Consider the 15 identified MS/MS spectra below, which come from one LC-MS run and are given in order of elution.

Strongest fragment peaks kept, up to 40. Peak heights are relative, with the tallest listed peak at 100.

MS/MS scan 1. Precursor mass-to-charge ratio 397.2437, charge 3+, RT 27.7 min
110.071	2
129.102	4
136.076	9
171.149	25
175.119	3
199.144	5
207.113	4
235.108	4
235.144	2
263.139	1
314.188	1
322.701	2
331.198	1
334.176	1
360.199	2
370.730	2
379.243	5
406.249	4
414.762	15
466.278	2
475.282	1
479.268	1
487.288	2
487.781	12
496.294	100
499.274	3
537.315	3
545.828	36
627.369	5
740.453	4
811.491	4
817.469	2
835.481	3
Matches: {"VVYALKRQGR": "99%"}
Modifications: none; Explained intensity: 93%; Bond coverage: 7 of 9; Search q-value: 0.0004; Protein match: Histone H4 (H4C1, P62805)
Annotation: Y immonium (136.08), a2 (171.15), y1 (175.12), b2 (199.14), internal YA-28 (207.11), internal YA (235.11), internal VY-28 (235.14), internal VY (263.14), y5-17^2 (314.19), y5^2 (322.70), y8^3 (331.20), internal VYA (334.18), y3 (360.20), y6-17^2 (370.73), y6^2 (379.24), y7-17^2 (406.25), y7^2 (414.76), y8-17^2 (487.78), y8^2 (496.29), y4-17 (499.27), y9-17^2 (537.32), y9^2 (545.83), y5-17 (627.37), y6-17 (740.45), y7-17 (811.49)

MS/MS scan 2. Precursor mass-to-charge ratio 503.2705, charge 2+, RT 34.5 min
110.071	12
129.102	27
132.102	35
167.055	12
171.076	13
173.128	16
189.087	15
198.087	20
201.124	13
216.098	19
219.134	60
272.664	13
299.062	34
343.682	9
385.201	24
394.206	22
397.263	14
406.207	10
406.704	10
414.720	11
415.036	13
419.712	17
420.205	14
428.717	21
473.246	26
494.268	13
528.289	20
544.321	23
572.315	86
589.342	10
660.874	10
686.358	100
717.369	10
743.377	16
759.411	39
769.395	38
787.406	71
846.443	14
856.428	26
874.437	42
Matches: {"TRNTVNTSL": "99%"}
Modifications: none; Explained intensity: 73%; Bond coverage: 5 of 8; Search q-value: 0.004; Protein match: Coiled-coil domain-containing protein 66 (CCDC66, A2RUB6)
Annotation: y1 (132.10), internal TS-18 (171.08), internal TS (189.09), internal NT-18 (198.09), y2-18 (201.12), internal NT (216.10), y2 (219.13), b6^2 (343.68), b7-18^2 (385.20), b7^2 (394.21), b8-18^2 (428.72), b4 (473.25), p-18^2 (494.27), a5 (544.32), b5 (572.32), b6 (686.36), a7 (759.41), b7-18 (769.40), b7 (787.41), a8 (846.44), b8-18 (856.43), b8 (874.44)

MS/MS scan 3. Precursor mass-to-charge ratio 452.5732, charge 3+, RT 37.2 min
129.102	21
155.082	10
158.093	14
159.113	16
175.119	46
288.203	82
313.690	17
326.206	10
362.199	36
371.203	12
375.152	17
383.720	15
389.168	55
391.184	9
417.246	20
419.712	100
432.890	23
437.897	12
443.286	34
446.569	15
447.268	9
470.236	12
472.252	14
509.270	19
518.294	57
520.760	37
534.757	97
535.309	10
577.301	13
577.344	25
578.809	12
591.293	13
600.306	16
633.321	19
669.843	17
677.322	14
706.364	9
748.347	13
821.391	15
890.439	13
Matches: {"(-17.03)-QARLRDDTELR": "99%"}
Modifications: cyclisation to pyroglutamate on the N-terminus; Explained intensity: 58%; Bond coverage: 7 of 10; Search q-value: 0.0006; Protein match: Fumarylacetoacetase (FAH, P16930)
Annotation: a2 (155.08), y1-17 (158.09), y1 (175.12), y2 (288.20), b6^2 (362.20), y3 (417.25), b7^2 (419.71), p-18^3 (446.57), b8^2 (470.24), y8^2 (509.27), y4 (518.29), b9^2 (534.76), y9-17^2 (578.81), y5 (633.32), b6-17 (706.36), y6 (748.35), b7-17 (821.39)

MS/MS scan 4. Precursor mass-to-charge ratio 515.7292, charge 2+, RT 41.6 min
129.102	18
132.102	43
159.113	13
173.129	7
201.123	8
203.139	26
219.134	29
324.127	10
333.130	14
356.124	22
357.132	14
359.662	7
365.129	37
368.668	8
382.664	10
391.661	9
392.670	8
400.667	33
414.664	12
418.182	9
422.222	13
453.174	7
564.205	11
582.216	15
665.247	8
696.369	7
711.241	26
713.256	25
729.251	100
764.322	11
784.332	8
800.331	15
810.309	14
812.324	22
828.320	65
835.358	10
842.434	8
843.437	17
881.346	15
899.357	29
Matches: {"EGHEEM(+15.99)VAL": "99%"}
Modifications: oxidation on M6; Explained intensity: 59%; Bond coverage: 6 of 8; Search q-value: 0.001
Annotation: y1 (132.10), y2 (203.14), b3 (324.13), b6-18^2 (356.12), b6^2 (365.13), b7^2 (414.66), b4 (453.17), b5-18 (564.21), b5 (582.22), b6-18 (711.24), b6 (729.25), b7-64 (764.32), b7-18 (810.31), b7 (828.32), b8-64 (835.36), b8-18 (881.35), b8 (899.36)

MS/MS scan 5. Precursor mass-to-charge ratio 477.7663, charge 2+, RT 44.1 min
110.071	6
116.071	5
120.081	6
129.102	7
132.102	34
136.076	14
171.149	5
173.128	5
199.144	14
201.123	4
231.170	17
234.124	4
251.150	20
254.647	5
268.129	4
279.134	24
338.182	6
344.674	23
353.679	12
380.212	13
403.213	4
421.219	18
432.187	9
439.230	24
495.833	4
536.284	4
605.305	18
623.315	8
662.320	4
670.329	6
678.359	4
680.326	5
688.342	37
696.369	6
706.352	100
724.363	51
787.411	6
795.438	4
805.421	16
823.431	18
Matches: {"IHSTPSTVL": "99%"}
Modifications: none; Explained intensity: 62%; Bond coverage: 7 of 8; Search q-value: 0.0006; Protein match: Kelch-like protein 22 (KLHL22, Q53GT1)
Annotation: H immonium (110.07), y1 (132.10), internal TV-28 (173.13), internal TV (201.12), y2 (231.17), b2 (251.15), b3 (338.18), b7-18^2 (353.68), b8-18^2 (403.21), b4 (439.23), b5 (536.28), b6-18 (605.31), b6 (623.32), a7 (696.37), b7-18 (706.35), b7 (724.36), a8 (795.44), b8-18 (805.42), b8 (823.43)

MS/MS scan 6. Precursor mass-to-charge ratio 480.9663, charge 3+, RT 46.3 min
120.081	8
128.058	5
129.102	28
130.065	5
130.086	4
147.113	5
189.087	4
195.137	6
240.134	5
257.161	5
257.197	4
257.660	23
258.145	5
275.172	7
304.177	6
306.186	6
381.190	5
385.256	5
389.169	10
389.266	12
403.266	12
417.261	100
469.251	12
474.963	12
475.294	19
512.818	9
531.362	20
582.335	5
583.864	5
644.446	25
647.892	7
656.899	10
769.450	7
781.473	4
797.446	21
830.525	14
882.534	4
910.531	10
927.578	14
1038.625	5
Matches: {"RFIPPWLKKQK": "99%"}
Modifications: none; Explained intensity: 87%; Bond coverage: 9 of 10; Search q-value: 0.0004; Protein match: Band 4.1-like protein 2 (EPB41L2, O43491)
Annotation: F immonium (120.08), y1-18 (129.10), y1-17 (130.09), y1 (147.11), y2-18 (257.16), internal KK (257.20), b4^2 (257.66), y2-17 (258.15), y2 (275.17), b2 (304.18), b5^2 (306.19), internal PPW (381.19), y3-18 (385.26), a3 (389.27), y3 (403.27), b3 (417.26), p-18^3 (474.96), p-17^3 (475.29), y8^2 (512.82), y4 (531.36), b9^2 (583.86), y5 (644.45), b10^2 (647.89), a6 (769.45), internal PWLKKQ (781.47), b6 (797.45), y6 (830.53), a7 (882.53), b7 (910.53), y7 (927.58), b8 (1038.63)

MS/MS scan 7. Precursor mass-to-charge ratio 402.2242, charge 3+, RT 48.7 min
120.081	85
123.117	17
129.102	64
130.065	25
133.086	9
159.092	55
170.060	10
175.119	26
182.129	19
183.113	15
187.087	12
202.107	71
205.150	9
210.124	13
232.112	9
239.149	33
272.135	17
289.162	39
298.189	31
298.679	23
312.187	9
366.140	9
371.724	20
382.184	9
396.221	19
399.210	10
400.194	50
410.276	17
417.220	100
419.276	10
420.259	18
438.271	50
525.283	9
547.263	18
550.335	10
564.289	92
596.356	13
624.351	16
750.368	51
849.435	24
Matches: {"QVKVWFQNR": "99%"}
Modifications: none; Explained intensity: 59%; Bond coverage: 6 of 8; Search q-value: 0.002
Annotation: F immonium (120.08), W immonium (159.09), y1 (175.12), b2-18 (210.12), y2-17 (272.14), y2 (289.16), b5-18^2 (312.19), p-18^3 (396.22), y3-18 (399.21), y3-17 (400.19), y3 (417.22), b4-17 (438.27), y4-17 (547.26), y4 (564.29), b5-17 (624.35), y5 (750.37), y6 (849.44)

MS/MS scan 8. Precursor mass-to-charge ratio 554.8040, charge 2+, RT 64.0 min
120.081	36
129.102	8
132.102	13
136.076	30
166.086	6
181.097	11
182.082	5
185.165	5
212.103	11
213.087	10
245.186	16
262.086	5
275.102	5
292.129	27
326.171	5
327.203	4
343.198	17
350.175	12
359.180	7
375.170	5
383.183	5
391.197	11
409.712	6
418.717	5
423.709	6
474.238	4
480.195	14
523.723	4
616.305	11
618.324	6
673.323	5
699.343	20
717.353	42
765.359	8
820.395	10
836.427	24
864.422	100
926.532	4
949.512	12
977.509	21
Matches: {"TRTEQTFIL": "98%"}
Modifications: none; Explained intensity: 58%; Bond coverage: 4 of 8; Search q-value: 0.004; Protein match: Ribosomal protein S6 kinase delta-1 (RPS6KC1, Q96S38)
Annotation: F immonium (120.08), y1 (132.10), y2 (245.19), b6-18^2 (350.18), b6^2 (359.18), b7-18^2 (423.71), b5 (616.31), b6-18 (699.34), b6 (717.35), a7 (836.43), b7 (864.42), a8 (949.51), b8 (977.51)
Likely co-fragmented peptide: YQVLNM(+15.99)PNL/2 at m/z 554.28, with b2 (292.13), y3 (343.20), b3 (391.20), b5 (618.32), b6 (765.36)

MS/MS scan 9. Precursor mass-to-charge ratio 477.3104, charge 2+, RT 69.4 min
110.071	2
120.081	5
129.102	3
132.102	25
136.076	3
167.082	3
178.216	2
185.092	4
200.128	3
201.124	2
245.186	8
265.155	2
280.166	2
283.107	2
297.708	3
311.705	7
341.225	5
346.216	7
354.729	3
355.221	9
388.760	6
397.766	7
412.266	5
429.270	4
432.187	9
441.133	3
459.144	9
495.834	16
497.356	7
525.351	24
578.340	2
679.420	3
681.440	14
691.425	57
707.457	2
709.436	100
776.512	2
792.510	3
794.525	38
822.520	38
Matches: {"LARALPSIL": "99%"}
Modifications: none; Explained intensity: 78%; Bond coverage: 5 of 8; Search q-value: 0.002; Protein match: Lipopolysaccharide-binding protein (LBP, P18428)
Annotation: y1 (132.10), internal PS-18 (167.08), internal PS (185.09), internal SI (201.12), y2 (245.19), b6^2 (311.71), b7-18^2 (346.22), b7^2 (355.22), b4 (412.27), y4 (429.27), a5 (497.36), b5 (525.35), a7 (681.44), b7-18 (691.43), b7 (709.44), a8 (794.53), b8 (822.52)

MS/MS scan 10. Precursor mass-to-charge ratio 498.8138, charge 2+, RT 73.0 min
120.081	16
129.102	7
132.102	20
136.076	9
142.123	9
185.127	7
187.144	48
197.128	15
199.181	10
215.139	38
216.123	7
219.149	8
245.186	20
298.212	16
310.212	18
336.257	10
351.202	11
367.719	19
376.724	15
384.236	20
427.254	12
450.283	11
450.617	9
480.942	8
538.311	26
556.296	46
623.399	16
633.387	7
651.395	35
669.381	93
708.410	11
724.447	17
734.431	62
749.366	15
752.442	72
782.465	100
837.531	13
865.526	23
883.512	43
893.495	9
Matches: {"RNIPGITLL": "99%"}
Modifications: none; Explained intensity: 38%; Bond coverage: 5 of 8; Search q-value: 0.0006; Protein match: Large ribosomal subunit protein uL4 (RPL4, P36578)
Annotation: y1 (132.10), y2 (245.19), b7-18^2 (367.72), b7^2 (376.72), b3 (384.24), b5 (538.31), a6 (623.40), b6-18 (633.39), b6 (651.40), a7 (724.45), b7-18 (734.43), b7 (752.44), a8 (837.53), b8 (865.53)

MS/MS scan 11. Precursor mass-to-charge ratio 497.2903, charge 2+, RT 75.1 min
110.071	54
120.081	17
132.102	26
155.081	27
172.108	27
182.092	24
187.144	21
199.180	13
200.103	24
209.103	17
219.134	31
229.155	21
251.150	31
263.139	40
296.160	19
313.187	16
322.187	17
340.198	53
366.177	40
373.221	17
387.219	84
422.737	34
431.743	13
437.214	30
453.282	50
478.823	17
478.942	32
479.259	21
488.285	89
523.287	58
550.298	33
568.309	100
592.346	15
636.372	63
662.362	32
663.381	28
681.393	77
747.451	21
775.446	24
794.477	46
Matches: {"QALLDLHAL": "99%"}
Modifications: none; Explained intensity: 77%; Bond coverage: 6 of 8; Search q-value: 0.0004; Protein match: Ferritin light chain (FTL, P02792)
Annotation: H immonium (110.07), y1 (132.10), a2 (172.11), b2-18 (182.09), b2 (200.10), internal HA (209.10), internal LH (251.15), b3-17 (296.16), b3 (313.19), y3-18 (322.19), y3 (340.20), internal DLH (366.18), b7-18^2 (387.22), b8-18^2 (422.74), b8^2 (431.74), internal DLHA (437.21), y4 (453.28), internal LDLH (479.26), p-18^2 (488.29), b5-18 (523.29), y5-18 (550.30), y5 (568.31), b6-18 (636.37), y6-18 (663.38), y6 (681.39), y7 (794.48)

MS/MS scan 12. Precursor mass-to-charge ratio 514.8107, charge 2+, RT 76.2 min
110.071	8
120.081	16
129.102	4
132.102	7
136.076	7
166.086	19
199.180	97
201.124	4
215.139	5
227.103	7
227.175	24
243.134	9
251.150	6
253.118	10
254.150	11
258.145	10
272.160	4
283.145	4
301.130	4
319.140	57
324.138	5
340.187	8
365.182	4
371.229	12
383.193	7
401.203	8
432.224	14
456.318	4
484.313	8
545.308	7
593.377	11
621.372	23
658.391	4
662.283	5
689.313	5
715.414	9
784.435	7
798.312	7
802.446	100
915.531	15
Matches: {"IISGLLLHY": "99%"}
Modifications: none; Explained intensity: 69%; Bond coverage: 7 of 8; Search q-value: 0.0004; Protein match: V-set and immunoglobulin domain-containing protein 10 (VSIG10, Q8N0Z9)
Annotation: H immonium (110.07), Y immonium (136.08), a2 (199.18), internal IS (201.12), b2 (227.18), internal LH (251.15), internal ISG (258.15), y2-18 (301.13), y2 (319.14), b4 (371.23), y3 (432.22), a5 (456.32), b5 (484.31), y4 (545.31), y5 (658.39), y6 (715.41), y7-18 (784.44), y7 (802.45), y8 (915.53)

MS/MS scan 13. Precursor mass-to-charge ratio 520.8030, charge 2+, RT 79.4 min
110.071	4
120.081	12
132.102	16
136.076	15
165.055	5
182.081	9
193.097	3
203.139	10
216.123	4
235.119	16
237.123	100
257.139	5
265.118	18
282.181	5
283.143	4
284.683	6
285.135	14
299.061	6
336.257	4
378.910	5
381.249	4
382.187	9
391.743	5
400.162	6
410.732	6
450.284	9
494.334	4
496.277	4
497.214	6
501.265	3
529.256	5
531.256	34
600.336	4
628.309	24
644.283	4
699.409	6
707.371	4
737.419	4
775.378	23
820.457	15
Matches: {"LPALVDAGTAL": "90%"}
Modifications: none; Explained intensity: 13%; Bond coverage: 5 of 10; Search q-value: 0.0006; Protein match: AP-5 complex subunit zeta-1 (AP5Z1, O43299)
Annotation: y1 (132.10), y2 (203.14), b3 (282.18), b5 (494.33), y6-18 (529.26), b8 (737.42), b9-18 (820.46)

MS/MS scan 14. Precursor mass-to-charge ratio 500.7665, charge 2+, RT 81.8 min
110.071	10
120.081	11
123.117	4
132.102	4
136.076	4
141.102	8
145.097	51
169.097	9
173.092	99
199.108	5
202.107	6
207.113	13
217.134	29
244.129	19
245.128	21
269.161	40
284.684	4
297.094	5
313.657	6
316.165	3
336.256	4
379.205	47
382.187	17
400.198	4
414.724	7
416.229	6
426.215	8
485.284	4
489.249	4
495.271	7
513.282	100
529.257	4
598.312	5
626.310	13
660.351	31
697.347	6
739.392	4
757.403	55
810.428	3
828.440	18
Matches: {"TAAPFPFHL": "99%"}
Modifications: none; Explained intensity: 89%; Bond coverage: 7 of 8; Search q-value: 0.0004; Protein match: T-box transcription factor TBX2 (TBX2, Q13207)
Annotation: H immonium (110.07), F immonium (120.08), y1 (132.10), internal AP-28 (141.10), a2 (145.10), internal AP (169.10), b2 (173.09), internal PF-28 (217.13), b3 (244.13), internal PF (245.13), y2 (269.16), internal APF (316.17), y6^2 (379.21), internal PFH (382.19), y7^2 (414.72), y3 (416.23), b8-18^2 (426.22), internal PFPF (489.25), y4-18 (495.27), y4 (513.28), internal FPFH (529.26), internal PFPFH (626.31), y5 (660.35), y6 (757.40), y7 (828.44)

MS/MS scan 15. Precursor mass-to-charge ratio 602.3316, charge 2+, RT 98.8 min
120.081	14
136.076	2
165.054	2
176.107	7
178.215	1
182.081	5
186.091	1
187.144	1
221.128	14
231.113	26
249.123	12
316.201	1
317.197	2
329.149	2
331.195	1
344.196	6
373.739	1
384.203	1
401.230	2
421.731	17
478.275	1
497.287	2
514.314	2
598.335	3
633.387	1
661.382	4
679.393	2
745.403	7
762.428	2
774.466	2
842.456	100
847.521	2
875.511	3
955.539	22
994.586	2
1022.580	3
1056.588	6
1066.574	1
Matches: {"FTLPFRIFY": "99%"}
Modifications: none; Explained intensity: 90%; Bond coverage: 8 of 8; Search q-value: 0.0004; Protein match: Lysophosphatidic acid receptor 6 (LPAR6, P43657)
Annotation: F immonium (120.08), Y immonium (136.08), y1 (182.08), a2 (221.13), b2-18 (231.11), b2 (249.12), y2 (329.15), b3-18 (344.20), internal PFR (401.23), y6^2 (421.73), y7^2 (478.28), internal LPFR (514.31), y4 (598.34), internal PFRIF (661.38), y5 (745.40), b6 (762.43), y6 (842.46), a7 (847.52), b7 (875.51), y7 (955.54), a8 (994.59), b8 (1022.58), y8 (1056.59)

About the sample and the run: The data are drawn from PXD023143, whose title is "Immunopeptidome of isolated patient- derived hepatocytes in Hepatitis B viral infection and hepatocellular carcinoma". The sample was prepared from Homo sapiens. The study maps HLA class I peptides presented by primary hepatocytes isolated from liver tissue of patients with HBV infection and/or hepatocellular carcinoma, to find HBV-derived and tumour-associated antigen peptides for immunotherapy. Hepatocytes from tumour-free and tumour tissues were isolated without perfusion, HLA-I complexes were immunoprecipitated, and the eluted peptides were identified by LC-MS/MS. Data were acquired on peptides that had not been treated with a protease. Peptides were fragmented with HCD and the spectra were recorded on Orbitrap Fusion Lumos.